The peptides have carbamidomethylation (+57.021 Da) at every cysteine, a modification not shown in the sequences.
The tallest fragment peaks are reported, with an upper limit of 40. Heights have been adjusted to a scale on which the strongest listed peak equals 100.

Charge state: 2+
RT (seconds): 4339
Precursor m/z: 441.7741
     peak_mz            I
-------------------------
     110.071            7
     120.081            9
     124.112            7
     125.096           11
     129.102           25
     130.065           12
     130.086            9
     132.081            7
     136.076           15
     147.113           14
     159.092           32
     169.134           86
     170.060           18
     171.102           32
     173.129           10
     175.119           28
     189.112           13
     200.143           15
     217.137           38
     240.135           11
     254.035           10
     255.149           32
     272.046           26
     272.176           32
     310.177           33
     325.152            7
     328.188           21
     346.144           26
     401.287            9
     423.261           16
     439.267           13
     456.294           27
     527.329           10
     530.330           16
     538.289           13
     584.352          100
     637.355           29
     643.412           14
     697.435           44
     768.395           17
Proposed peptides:
1) (pyro)-QKLELLR (confidence 0.90)
Precursor mass error: +0.2 ppm
Bonds covered: 4 of 6
Protein: Possible exported protein (Rv0633c, P96923)
Location: 209-215
Taxon: Mycobacterium tuberculosis
Precursor neutral mass: 881.534 Da
Peak assignments: 175.119 = y1 | 240.135 = b2 | 401.287 = y3 | 530.330 = y4 | 643.412 = y5
Looks chimeric with: LMVDLYK/2 at m/z 441.24, with 147.113 = y1 | 310.177 = y2 | 423.261 = y3 | 538.289 = y4 | 637.355 = y5 | 768.395 = y6

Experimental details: Origin (species): Mycobacterium tuberculosis H37Rv. Proteolysis: trypsin. Acquisition instrument: Orbitrap Eclipse.